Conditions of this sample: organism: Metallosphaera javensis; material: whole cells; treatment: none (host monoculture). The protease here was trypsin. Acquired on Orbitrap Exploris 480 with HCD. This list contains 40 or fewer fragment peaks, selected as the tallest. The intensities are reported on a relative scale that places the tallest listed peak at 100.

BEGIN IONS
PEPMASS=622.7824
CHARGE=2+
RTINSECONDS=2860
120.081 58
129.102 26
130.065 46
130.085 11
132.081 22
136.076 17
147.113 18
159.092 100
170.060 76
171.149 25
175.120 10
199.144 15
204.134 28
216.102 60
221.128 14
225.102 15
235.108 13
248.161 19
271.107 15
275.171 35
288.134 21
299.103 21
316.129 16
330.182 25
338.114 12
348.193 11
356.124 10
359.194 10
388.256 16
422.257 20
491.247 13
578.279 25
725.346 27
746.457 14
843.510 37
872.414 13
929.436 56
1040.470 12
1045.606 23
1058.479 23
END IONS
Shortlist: {"WEGFFSNETK": 0.99}
Calculated monoisotopic mass: 1243.5510 Da | Bond coverage: 8 of 9
Identified fragments:
imm(W)	159.092
imm(F)	120.081
y8	929.436
y6	725.346
y1-H2O	129.102
y5	578.279
y9	1058.479
a2	288.134
y2	248.161
y1	147.113
b2	316.129
internal-FS	235.108
y7	872.414
y4	491.247
y9-H2O	1040.470
y1-NH3	130.085
y3-H2O	359.194